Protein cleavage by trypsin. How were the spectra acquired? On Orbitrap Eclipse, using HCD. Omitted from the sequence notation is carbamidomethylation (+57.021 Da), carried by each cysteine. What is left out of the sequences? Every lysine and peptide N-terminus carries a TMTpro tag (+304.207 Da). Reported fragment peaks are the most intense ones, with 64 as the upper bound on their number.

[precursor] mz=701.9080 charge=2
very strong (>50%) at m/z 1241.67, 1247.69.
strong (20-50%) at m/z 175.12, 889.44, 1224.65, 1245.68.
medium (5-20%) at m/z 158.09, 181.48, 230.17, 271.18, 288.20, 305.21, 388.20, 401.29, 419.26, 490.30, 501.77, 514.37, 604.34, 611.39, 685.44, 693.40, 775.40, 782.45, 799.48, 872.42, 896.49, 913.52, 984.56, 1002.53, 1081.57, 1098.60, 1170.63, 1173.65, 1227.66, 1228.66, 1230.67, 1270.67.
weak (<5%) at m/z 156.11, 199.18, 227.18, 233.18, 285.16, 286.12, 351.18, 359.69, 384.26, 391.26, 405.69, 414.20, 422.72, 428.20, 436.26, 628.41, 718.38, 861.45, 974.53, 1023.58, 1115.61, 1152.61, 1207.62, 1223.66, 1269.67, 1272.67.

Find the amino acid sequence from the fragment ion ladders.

Charge 2+ and m/z 701.9080 put the neutral mass of the precursor at 1401.801 Da.

y ladder, read from the C-terminal end, beginning with water plus a proton (19.018):
y1 175.12: +156.10 = R
y2 288.20: +113.08 = L/I
y3 401.29: +113.09 = L/I
y4 514.37: +113.08 = L/I
y5 628.41: +114.04 = N
y6 685.44: +57.03 = G
y7 799.48: +114.04 = N
y8 913.52: +114.04 = N
y9 984.56: +71.04 = A
From the last y ion to the whole peptide (MH+): 418.25 = N with the terminal +304.21

b-ion ladder, read starting at the N-terminus, from a single proton (1.007):
b1 419.26: +418.25 = N with the terminal +304.21
b2 490.30: +71.04 = A
b3 604.34: +114.04 = N
b4 718.38: +114.04 = N
b5 775.40: +57.02 = G
b6 889.44: +114.04 = N
b7 1002.53: +113.09 = L/I
b8 1115.61: +113.08 = L/I
MH+ - H2O - last b ion: 269.19 = a gap that could be L/I + R

The peptide in the match is NANNGNLLLR, at 1401.801 Da by calculation. Caveat: nothing in these steps tells L from I.

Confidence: almost certain, 99%
Ions assigned: 175.12 (y1) | 889.44 (b6) | 419.26 (b1) | 984.56 (y9) | 1002.53 (b7) | 604.34 (b3) | 611.39 (y5-NH3) | 896.49 (y8-NH3) | 799.48 (y7) | 685.44 (y6) | 913.52 (y8) | 490.30 (b2) | 782.45 (y7-NH3) | 271.18 (y2-NH3) | 775.40 (b5) | 872.42 (b6-NH3) | 693.40 (p-NH3 2+) | 514.37 (y4) | 401.29 (y3) | 288.20 (y2) | 158.09 (y1-NH3) | 305.21 (intact tag) | 1115.61 (b8) | 974.53 (a7) | 286.12 (int. NNG) | 718.38 (b4) | 628.41 (y5) | 384.26 (y3-NH3) | 285.16 (int. GNL) | 861.45 (a6) | 391.26 (a1)